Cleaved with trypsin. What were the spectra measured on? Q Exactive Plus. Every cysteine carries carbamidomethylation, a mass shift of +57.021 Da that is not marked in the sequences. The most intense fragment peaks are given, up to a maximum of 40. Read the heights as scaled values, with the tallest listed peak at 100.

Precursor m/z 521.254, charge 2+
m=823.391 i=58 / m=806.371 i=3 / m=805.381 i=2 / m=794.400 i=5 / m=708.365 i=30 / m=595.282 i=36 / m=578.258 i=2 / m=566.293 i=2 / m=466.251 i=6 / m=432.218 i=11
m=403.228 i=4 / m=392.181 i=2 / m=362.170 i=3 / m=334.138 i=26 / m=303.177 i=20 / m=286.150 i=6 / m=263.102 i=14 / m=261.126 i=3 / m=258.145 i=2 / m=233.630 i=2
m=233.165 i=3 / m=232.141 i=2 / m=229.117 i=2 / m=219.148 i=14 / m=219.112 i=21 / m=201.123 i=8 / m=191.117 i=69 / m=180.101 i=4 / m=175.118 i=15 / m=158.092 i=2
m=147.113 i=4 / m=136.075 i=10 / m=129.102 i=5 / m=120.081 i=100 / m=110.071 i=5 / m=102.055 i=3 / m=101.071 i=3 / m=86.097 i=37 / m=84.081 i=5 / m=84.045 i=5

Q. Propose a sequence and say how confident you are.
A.
* AFDLYEQR (prob. 99%)

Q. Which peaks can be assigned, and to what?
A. y1 at 175.118; y2 at 303.177; y3 at 432.218; y4 at 595.282; y5 at 708.365; y6 at 823.391; b2 at 219.112; b3 at 334.138; y1-NH3 at 158.092; y2-NH3 at 286.150; y4-NH3 at 578.258; y6-H2O at 805.381; y6-NH3 at 806.371; a2 at 191.117; DL-CO internal at 201.123; DL internal at 229.117; FD internal at 263.102; DLY internal at 392.181; immonium E-H2O at 84.045; immonium L/I at 86.097; immonium Q at 101.071; immonium E at 102.055; immonium F at 120.081; immonium Y at 136.075

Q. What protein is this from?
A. Serine/threonine-protein kinase tousled-like 1 (Tlk1, Q8C0V0), residues 473 to 480.

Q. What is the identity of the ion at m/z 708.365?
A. Identity of m/z 708.365: y5 - the last 5 residues (LYEQR), charge 1+.